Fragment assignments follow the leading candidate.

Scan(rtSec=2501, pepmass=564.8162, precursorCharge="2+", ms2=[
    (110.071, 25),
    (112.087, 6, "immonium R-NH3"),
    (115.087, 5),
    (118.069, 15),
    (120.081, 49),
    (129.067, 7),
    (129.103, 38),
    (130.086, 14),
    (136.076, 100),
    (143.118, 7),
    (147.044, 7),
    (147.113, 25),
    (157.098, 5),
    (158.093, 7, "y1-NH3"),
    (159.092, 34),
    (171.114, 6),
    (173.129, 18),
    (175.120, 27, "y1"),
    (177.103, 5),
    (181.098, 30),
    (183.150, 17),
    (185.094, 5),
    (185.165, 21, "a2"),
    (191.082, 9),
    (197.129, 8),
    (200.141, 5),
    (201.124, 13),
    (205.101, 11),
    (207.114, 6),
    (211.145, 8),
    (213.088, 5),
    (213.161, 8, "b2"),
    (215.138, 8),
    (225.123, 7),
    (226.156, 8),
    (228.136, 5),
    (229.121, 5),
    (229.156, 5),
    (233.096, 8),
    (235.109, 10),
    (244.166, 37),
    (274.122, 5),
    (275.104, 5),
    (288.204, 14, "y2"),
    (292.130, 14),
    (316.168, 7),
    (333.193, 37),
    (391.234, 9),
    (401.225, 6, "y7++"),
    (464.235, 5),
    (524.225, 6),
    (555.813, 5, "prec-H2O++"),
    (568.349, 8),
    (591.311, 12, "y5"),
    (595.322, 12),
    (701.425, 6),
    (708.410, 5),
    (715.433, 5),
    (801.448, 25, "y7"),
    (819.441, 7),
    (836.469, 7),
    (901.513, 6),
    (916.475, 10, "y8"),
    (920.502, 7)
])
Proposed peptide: LVDPITSDLR, probability 0.98
PTMs: none | Molecular formula: C49H85N13O17 | Theoretical neutral mass: 1127.6186 Da | Precursor mass error: -0.7 ppm | Intensity explained: 16% | Bond coverage: 5 of 9 | Precursor neutral mass: 1127.618 Da | Stretches of unproven order: L1-V2, P4-I5, T6-D8

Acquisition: The digest was prepared with trypsin. These are HCD spectra.